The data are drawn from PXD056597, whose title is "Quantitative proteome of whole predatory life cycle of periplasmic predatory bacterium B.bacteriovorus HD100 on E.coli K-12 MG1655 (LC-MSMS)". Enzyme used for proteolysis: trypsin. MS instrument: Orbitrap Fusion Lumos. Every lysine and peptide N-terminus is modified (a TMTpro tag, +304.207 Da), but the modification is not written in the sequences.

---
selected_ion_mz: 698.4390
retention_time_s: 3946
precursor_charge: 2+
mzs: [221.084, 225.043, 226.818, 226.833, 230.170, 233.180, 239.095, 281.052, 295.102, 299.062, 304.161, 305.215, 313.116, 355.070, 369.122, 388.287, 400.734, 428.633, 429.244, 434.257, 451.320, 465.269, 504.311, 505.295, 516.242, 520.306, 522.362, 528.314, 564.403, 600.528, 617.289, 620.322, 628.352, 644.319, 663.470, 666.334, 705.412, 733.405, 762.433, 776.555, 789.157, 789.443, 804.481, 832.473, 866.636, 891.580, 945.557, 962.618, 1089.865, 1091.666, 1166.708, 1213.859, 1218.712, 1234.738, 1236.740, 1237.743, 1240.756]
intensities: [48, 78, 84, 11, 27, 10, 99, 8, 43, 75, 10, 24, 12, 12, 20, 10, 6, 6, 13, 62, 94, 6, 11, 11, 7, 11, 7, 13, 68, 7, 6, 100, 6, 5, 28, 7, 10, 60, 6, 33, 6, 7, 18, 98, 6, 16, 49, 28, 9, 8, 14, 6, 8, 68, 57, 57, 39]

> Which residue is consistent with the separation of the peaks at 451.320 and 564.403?
The gap amounts to 113.083; the matching residue is leucine or isoleucine (L/I) at residue mass 113.084.

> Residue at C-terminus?
It is lysine (K).

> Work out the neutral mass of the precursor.
Multiplying (m/z − 1.00728) by 2 gives a neutral mass of 1394.863 Da.

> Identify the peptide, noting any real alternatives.
EADLVLK
Posterior probability: 0.99

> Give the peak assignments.
305.215 whole tag
434.257 b_1
451.320 y_1
505.295 b_2
564.403 y_2
620.322 b_3
663.470 y_3
705.412 a_4
733.405 b_4
776.555 y_4
804.481 a_5
832.473 b_5
891.580 y_5
945.557 b_6
962.618 y_6

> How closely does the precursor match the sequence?
The theoretical m/z is 698.4388, which gives an error of +0.3 ppm.

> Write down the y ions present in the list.
y1, y2, y3, y4, y5 and y6.

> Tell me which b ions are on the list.
b1, b2, b3, b4, b5 and b6.